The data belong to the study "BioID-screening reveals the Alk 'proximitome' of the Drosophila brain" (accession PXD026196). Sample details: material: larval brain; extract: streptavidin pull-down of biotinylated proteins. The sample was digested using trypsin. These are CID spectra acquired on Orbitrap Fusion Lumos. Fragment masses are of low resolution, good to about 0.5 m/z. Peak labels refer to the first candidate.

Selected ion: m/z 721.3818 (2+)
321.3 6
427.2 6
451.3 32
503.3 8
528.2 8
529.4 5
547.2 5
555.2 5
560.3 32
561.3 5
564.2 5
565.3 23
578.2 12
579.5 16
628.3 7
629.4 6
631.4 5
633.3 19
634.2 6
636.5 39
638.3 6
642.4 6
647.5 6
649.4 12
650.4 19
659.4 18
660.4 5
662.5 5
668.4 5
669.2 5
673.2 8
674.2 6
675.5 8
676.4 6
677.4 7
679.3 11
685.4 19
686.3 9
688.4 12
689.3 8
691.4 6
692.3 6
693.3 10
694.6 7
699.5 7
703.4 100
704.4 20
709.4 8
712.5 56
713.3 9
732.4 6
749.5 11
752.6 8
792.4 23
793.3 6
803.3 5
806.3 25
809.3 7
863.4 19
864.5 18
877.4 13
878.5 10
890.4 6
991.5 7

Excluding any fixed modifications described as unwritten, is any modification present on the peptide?
Yes, a TMTpro tag on K10.

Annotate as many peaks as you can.
y1 = 451.3; y2 = 565.3; y3 = 636.5; y4 = 749.5; y5 = 864.5; b5 = 578.2; b6 = 693.3; b7 = 806.3; b8 = 877.4; b9 = 991.5; y4-NH3 = 732.4; b5-H2O = 560.3; precursor-H2O 2+ = 712.5; b5-H2O M+1 = 561.3

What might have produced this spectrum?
{"DYDALDIANK(+304.21)": "firm, 99%"}

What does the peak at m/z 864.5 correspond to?
At m/z 864.5 the ion is y5, which denotes the last 5 residues (DIANK), charge 1+.

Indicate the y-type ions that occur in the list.
y1, y2, y3, y4 and y5.

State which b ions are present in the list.
b5, b6, b7, b8 and b9.